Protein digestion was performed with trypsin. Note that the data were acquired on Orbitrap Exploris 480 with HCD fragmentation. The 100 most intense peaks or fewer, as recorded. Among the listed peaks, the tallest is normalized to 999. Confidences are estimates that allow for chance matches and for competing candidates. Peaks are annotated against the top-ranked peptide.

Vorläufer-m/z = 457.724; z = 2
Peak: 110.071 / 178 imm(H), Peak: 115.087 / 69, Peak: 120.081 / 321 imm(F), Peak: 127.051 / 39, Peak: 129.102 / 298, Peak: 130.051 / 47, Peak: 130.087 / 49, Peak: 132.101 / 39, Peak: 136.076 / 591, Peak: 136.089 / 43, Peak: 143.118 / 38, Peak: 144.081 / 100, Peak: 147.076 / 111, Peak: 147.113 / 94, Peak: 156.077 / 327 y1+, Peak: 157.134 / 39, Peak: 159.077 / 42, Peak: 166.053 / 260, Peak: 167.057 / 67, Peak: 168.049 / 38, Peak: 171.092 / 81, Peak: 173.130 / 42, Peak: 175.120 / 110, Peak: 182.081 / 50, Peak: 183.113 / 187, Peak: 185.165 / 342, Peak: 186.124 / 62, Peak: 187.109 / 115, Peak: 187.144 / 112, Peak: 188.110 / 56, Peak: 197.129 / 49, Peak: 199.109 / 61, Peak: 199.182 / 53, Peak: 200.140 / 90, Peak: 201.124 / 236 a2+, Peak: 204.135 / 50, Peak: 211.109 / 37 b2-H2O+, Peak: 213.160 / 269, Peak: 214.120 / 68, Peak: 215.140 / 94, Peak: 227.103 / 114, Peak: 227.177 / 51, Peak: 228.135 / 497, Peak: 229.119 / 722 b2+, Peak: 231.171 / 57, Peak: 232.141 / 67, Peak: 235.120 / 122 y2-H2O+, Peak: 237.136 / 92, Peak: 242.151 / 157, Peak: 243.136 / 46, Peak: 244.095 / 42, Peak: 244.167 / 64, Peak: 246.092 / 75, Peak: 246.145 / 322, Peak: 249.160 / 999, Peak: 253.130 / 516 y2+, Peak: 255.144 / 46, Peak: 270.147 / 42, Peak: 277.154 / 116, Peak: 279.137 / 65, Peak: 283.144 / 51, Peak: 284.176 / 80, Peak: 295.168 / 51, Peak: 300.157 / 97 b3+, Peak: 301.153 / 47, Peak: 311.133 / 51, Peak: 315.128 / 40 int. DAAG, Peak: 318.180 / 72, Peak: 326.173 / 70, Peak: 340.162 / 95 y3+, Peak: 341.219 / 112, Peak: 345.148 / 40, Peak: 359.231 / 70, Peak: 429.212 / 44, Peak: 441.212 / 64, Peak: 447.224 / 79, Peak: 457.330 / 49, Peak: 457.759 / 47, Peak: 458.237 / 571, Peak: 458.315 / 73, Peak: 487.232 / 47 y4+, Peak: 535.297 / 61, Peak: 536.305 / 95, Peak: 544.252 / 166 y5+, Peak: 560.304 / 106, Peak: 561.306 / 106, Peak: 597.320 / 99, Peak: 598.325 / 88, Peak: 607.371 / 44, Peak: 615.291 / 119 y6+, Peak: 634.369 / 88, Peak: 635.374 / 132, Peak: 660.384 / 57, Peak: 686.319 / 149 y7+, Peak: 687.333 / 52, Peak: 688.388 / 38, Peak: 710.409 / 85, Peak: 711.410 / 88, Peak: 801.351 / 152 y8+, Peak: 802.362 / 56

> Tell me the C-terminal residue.
Histidine, i.e. H.

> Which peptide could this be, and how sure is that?
IDAAGFSPH
Chance of being right: 99%

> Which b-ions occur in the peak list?
b2 and b3.

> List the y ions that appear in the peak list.
y1, y2, y3, y4, y5, y6, y7 and y8.

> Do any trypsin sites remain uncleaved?
Missed sites: 0.

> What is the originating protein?
Adducin 3 (gamma) a (add3a, A0A2R8Q5P5), residues 208 to 216.